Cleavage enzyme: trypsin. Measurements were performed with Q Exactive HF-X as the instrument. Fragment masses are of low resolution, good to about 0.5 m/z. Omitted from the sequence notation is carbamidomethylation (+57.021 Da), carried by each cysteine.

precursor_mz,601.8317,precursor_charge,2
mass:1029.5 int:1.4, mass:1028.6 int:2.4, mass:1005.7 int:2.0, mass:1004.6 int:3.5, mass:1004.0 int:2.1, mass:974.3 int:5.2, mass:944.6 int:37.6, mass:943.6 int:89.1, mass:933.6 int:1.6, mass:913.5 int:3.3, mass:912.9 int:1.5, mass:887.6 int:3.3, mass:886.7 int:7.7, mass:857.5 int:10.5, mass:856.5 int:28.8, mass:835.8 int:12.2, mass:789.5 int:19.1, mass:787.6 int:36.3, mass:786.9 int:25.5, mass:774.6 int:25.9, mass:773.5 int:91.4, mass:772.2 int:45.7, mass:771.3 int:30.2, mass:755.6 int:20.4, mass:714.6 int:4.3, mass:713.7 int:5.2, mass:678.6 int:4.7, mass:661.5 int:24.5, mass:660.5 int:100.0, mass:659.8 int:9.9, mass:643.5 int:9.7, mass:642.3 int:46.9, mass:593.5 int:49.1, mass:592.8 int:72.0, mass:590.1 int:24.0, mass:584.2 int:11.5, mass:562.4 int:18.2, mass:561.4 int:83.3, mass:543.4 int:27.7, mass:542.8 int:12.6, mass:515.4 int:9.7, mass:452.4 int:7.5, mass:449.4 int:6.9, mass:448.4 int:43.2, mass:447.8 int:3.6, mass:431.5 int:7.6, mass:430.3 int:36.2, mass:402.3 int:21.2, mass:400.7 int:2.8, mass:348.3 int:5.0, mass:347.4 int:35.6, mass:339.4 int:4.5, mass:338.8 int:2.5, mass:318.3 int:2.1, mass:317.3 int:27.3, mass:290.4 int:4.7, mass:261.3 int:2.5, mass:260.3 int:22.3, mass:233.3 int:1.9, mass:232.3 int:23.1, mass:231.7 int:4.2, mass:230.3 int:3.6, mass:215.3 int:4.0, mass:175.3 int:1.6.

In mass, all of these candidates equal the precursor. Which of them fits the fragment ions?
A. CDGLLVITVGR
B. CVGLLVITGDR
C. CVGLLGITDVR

Candidate B: CVGLLVITGDR. How many b and y ions does each candidate match? 4 for A, 18 for B and 11 for C.

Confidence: 0.99
Annotated peaks:
175.3 y1
290.4 y2
347.4 y3
448.4 y4
561.4 y5
660.5 y6
773.5 y7
886.7 y8
943.6 y9
260.3 b2
317.3 b3
430.3 b4
543.4 b5
642.3 b6
755.6 b7
856.5 b8
913.5 b9
1028.6 b10
232.3 a2
402.3 a4
515.4 a5
592.8 p-H2O²⁺
431.5 b4 13C
449.4 y4 13C
562.4 y5 13C
661.5 y6 13C
774.6 y7 13C
857.5 b8 13C
887.6 y8 13C
944.6 y9 13C
1029.5 b10 13C